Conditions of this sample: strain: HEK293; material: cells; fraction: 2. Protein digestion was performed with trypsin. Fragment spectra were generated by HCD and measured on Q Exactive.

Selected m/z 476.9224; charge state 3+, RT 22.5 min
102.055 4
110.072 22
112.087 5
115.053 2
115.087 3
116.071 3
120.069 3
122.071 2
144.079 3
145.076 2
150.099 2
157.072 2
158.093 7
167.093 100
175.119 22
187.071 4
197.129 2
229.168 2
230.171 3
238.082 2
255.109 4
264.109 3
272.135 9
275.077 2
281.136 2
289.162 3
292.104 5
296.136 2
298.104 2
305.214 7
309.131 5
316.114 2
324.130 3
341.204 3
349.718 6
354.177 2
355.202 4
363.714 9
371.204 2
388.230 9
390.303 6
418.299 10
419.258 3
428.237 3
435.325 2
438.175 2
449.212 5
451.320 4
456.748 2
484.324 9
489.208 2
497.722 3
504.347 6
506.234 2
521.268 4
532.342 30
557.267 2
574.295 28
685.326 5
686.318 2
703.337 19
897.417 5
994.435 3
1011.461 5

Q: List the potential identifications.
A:
1. [+304.2071]-INH[+57.0215]EGEVNR | 0.90

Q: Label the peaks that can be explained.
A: 102.055 = Imm-E; 110.072 = Imm-H; 112.087 = Imm-R-NH3; 158.093 = y1-NH3; 175.119 = y1; 187.071 = int(EG); 272.135 = y2-NH3; 281.136 = int(NH[+57.0215]-CO); 289.162 = y2; 296.136 = int(H[+57.0215]E-CO); 298.104 = int(EGE-H2O); 305.214 = whole tag; 309.131 = int(NH[+57.0215]); 316.114 = int(EGE); 324.130 = int(H[+57.0215]E); 355.202 = b3-NH3^2; 363.714 = b3^2; 371.204 = y3-NH3; 388.230 = y3; 390.303 = a1; 418.299 = b1; 428.237 = b4^2; 438.175 = int(NH[+57.0215]E); 449.212 = y7^2; 456.748 = b5^2; 497.722 = y8-NH3^2; 504.347 = a2; 506.234 = y8^2; 521.268 = b6^2; 532.342 = b2; 557.267 = y5-NH3; 574.295 = y5; 685.326 = y6-H2O; 703.337 = y6; 897.417 = y7; 994.435 = y8-NH3; 1011.461 = y8

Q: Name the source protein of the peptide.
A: Histone-binding protein RBBP4 (RBBP4, Q09028), residues 121 to 129 (other genes whose proteins hold it: 1).

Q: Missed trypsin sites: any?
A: The peptide contains none.

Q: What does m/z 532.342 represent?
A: The peak at m/z 532.342 is the ion b2, which here means the first 2 residues (IN), charge 1+.

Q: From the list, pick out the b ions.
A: b1, b2, b3, b4, b5 and b6.